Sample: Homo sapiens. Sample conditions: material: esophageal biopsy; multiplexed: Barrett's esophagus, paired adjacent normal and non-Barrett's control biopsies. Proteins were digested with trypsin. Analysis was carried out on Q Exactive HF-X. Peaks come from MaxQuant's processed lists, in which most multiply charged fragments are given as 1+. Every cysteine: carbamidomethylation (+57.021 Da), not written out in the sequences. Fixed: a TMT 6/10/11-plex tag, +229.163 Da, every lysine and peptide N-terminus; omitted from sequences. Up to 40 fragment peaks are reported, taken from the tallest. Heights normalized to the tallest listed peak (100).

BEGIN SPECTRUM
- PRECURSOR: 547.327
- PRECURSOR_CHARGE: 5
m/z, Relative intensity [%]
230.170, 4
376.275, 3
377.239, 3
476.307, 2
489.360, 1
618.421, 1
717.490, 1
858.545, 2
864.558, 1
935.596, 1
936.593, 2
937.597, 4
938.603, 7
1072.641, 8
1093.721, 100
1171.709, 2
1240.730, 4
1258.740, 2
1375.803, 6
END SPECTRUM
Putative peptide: VKGDVDVSVPKVEGEMK
Conf.: 0.90
Lower-ranked matches: nothing close
PTMs: only the fixed ones
Calculated mass: 2731.5965 Da
Backbone bonds with an ion: 6 of 16
Organism: Homo sapiens
Neutral mass: 2731.599 Da
Order not fixed by the main ion series: V1-D4, V5-D6, P10-M16
Assignments: [(230.170, "intact tag"), (376.275, "y1"), (858.545, "b4"), (1072.641, "b6"), (1171.709, "b7"), (1240.730, "b8-H2O"), (1258.740, "b8"), (1375.803, "y8")]